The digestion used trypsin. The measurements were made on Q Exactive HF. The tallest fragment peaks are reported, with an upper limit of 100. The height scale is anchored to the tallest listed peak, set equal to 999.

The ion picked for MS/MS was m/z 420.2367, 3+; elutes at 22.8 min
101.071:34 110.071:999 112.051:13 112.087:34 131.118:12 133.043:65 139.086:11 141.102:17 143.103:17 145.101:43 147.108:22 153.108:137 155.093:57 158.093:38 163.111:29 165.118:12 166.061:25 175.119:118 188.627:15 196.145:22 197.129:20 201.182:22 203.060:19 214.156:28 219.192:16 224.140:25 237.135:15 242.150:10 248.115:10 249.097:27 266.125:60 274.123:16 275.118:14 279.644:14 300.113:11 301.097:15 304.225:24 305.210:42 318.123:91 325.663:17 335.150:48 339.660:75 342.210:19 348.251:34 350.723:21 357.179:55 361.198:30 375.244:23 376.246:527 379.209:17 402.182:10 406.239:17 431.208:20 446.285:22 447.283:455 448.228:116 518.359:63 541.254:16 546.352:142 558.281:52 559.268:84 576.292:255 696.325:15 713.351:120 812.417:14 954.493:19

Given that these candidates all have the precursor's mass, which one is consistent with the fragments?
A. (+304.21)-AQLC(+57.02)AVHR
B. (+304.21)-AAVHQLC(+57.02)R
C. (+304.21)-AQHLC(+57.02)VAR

B, that is, (+304.21)-AAVHQLC(+57.02)R. Matches (b and y ions) = 2 for A, 12 for B and 2 for C.

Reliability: 99%
Fragment assignments: 101.071 [Q immonium], 110.071 [H immonium], 112.087 [R-NH3 immonium], 133.043 [C(cam) immonium], 158.093 [y1-NH3], 175.119 [y1], 214.156 [int(QL-CO)], 237.135 [int(VH)], 242.150 [int(QL)], 266.125 [int(HQ)], 274.123 [int(LC(+57.02))], 305.210 [intact tag], 318.123 [y2-NH3], 335.150 [y2], 342.210 [b4^2], 348.251 [a1], 357.179 [y5^2], 376.246 [b1], 379.209 [int(HQL)], 402.182 [int(QLC(+57.02))], 406.239 [b5^2], 431.208 [y3-NH3], 447.283 [b2], 448.228 [y3], 518.359 [a3], 546.352 [b3], 558.281 [y4-H2O], 559.268 [y4-NH3], 576.292 [y4], 696.325 [y5-NH3], 713.351 [y5], 812.417 [y6]